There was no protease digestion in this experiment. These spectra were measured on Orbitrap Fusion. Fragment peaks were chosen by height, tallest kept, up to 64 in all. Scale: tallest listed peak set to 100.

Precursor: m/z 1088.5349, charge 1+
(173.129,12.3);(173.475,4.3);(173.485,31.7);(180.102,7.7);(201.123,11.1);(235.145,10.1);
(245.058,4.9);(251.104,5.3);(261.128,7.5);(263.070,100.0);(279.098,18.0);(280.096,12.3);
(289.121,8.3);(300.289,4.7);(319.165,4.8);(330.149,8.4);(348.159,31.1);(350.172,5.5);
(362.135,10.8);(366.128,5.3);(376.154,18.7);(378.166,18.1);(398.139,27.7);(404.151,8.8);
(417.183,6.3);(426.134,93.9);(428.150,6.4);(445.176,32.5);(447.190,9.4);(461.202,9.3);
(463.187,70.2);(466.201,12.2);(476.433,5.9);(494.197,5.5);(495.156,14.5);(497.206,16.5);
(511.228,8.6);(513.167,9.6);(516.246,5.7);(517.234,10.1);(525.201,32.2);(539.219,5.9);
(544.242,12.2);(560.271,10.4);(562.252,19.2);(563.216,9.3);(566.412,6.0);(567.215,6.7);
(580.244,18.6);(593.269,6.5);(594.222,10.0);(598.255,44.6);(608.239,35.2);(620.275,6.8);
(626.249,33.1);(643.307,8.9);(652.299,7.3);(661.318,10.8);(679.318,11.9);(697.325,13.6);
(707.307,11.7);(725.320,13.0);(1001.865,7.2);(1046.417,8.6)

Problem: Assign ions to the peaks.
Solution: {"b2 +SI": 201.123, "b3 +M(+15.99)": 348.159, "b4 +D": 463.187, "b5 +Y": 626.249, "b6 +V": 725.320, "b4-H2O": 445.176, "b5-CH4SO": 562.252, "b5-H2O": 608.239, "b6-CH4SO": 661.318, "b6-H2O": 707.307, "a2": 173.129, "a5": 598.255, "a6": 697.325, "internal IM(+15.99)D": 376.154, "internal DYV": 378.166, "internal M(+15.99)DY": 426.134, "internal M(+15.99)DYV": 525.201, "internal IM(+15.99)DY": 539.219}

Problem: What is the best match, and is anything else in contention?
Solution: SIM(+15.99)DYVVFV (0.99)

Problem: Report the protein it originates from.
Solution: Sodium-dependent multivitamin transporter (SLC5A6, Q9Y289), residues 25 to 33.